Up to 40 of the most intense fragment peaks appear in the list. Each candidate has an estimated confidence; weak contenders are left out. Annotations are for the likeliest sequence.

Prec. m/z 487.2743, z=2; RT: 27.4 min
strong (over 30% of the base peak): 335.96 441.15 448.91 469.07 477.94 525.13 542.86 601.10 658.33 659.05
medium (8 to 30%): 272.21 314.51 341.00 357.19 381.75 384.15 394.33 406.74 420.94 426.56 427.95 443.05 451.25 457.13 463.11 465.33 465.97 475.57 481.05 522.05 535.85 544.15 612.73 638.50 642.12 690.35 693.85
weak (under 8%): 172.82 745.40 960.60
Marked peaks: 172.82 = b2; 335.96 = b3; 427.95 = y4; 448.91 = b4; 477.94 = precursor-18(2+); 525.13 = y5; 659.05 = b6
Matches:
- DGYIPLPAK, 0.75
- something else, 0.25
Measured neutral mass: 972.534 Da

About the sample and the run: The peptides result from digestion with trypsin. Run on LTQ Orbitrap, fragmented with CID. The fragment scans are low resolution (about ±0.5 m/z).